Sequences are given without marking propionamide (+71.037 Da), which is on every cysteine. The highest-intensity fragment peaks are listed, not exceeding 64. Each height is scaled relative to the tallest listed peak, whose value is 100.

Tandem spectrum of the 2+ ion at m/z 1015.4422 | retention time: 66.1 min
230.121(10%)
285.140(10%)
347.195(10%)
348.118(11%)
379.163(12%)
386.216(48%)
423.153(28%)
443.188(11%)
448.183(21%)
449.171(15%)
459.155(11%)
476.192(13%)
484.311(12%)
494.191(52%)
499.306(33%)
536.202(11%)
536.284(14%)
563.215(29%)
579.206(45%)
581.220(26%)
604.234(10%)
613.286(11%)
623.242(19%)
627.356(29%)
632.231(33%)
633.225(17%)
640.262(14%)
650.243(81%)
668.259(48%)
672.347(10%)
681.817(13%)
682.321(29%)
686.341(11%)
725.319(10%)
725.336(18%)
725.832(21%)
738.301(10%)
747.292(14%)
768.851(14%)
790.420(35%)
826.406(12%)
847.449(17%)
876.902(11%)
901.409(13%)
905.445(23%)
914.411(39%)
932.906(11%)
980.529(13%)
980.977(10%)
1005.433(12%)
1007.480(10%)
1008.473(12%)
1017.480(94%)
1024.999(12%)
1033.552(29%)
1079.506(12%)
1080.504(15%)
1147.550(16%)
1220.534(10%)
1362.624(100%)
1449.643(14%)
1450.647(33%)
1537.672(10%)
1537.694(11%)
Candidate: DSYGASSPWCDYQLRPN
Conf.: 0.98
Modified residues: only the fixed ones
Formula: C88H124N24O30S
Matched intensity: 52%
Cleavages seen: 11 of 16
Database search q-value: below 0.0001
Protein: Glycogen debranching enzyme (AGL, P35573)
Observed mass: 2028.870 Da
Specificity: one end was not made by the enzyme
Interpreted peaks:
1362.62 y(10)+
650.24 b(7)-H2O+
494.19 b(5)+
386.22 y(3)+
668.26 b(7)+
914.41 y(15)++
790.42 y(6)+
499.31 y(4)+
563.22 b(6)-H2O+
627.36 y(5)+
423.15 b(4)+
581.22 b(6)+
905.45 y(7)+
725.83 y(11)++ iso1
725.34 y(11)++
1080.50 y(8)+ iso1
768.85 y(12)++
640.26 a(7)+
1449.64 y(11)+
747.29 b(8)-H2O+
681.82 y(10)++
1079.51 y(8)+
379.16 int(SYGA)
348.12 b(3)-H2O+

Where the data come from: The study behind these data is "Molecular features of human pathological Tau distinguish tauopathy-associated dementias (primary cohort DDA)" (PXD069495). Taxonomy: Homo sapiens. Sample conditions: material: cerebral cortex; clinical group: chronic traumatic encephalopathy; extract: sarkosyl-insoluble fraction. The peptides result from digestion with trypsin. The spectra were recorded on timsTOF Pro.